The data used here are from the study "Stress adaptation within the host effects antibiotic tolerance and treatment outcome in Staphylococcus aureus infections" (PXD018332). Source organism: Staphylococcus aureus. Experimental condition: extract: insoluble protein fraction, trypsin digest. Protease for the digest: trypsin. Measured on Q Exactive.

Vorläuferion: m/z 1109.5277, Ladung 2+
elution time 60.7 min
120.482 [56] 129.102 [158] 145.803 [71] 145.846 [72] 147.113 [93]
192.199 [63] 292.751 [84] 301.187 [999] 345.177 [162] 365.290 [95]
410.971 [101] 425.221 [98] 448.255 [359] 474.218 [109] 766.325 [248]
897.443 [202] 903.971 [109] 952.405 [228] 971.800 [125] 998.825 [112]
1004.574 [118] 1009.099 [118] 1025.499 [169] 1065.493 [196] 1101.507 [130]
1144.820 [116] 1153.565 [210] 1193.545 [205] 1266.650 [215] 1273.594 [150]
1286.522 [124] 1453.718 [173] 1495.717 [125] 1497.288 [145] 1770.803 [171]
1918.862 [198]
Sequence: SKEEYEWLQQSTFNFPGK
Confidence: 99%
Not ruled out: none
Precursor error: +1.4 ppm
Protein: Demethylmenaquinone methyltransferase (menG, P67061)
Measured neutral mass: 2217.041 Da
Residues the ladder does not order: S1-E3, Y5-E6, S11-N14, P16-G17
Annotated peaks: 129.102 = y1-H2O | 147.113 = y1 | 301.187 = y3 | 345.177 = b3 | 448.255 = y4 | 474.218 = b4 | 766.325 = b6 | 897.443 = y8 | 952.405 = b7 | 1025.499 = y9 | 1065.493 = b8 | 1153.565 = y10 | 1193.545 = b9 | 1266.650 = y11 | 1770.803 = b14